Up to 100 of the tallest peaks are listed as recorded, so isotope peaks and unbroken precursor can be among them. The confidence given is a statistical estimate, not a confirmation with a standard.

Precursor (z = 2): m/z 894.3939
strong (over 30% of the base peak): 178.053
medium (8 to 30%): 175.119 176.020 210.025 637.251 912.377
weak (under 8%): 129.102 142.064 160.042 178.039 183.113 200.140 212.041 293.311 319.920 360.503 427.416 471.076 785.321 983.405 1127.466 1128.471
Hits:
1) ISGGGTSTSGAGAFGNMC[Carbamidomethyl]R	90%
Mods: carbamidomethylation on C18
Calculated monoisotopic mass: 1786.7727 Da
Order taken from the database: I1-T8, S9-G10, G12-F14, G15-C18
Identified fragments:
y1 175.119
b2-H2O 183.113
y5 637.251
y17-H2O(2+) 785.321
y8 912.377
y9 983.405
y11 1127.466
y11 iso1 1128.471

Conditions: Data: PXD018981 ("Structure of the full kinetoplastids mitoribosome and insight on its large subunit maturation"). The study's record names Leishmania tarentolae and Trypanosoma cruzi cruzi. Digestion enzyme: trypsin. The instrument was Q Exactive, and the fragmentation method was HCD.